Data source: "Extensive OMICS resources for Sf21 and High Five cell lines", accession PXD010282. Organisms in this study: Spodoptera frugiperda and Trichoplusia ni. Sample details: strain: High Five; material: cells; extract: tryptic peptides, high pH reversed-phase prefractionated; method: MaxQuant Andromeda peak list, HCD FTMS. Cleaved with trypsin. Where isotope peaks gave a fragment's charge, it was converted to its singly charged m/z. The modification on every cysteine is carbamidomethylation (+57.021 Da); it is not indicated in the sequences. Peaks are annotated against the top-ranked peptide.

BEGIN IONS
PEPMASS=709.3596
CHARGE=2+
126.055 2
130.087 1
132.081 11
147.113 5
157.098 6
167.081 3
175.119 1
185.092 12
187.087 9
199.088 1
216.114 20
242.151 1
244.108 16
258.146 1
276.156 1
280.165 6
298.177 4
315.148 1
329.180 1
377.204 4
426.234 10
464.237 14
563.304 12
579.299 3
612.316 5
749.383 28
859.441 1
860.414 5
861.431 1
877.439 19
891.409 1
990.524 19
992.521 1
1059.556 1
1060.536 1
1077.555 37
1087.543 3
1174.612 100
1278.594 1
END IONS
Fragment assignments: 147.113 (y1); 276.156 (y2); 377.204 (y3); 464.237 (y4); 563.304 (y5); 749.383 (y6); 877.439 (y7); 990.524 (y8); 1077.555 (y9); 1174.612 (y10); 244.108 (b2); 130.087 (y1-NH3); 258.146 (y2-H2O); 859.441 (y7-H2O); 860.414 (y7-NH3); 1059.556 (y9-H2O); 1060.536 (y9-NH3); 579.299 (y10-NH3++); 216.114 (a2); 157.098 (internal-PS-CO); 167.081 (internal-PS-H2O); 185.092 (internal-PS); 242.151 (internal-LQ); 280.165 (internal-PSL-H2O); 298.177 (internal-PSL); 315.148 (internal-QW); 329.180 (internal-SLQ); 426.234 (internal-PSLQ); 612.316 (internal-PSLQW)
Candidate: GWPSLQWVSTEK (confidence 0.99)
Elemental formula: C66H96N16O19
Theoretical neutral mass: 1416.7038 Da
Bonds covered: 10 of 11
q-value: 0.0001
Precursor neutral mass: 1416.705 Da
Residues whose order the peaks leave open: G1-W2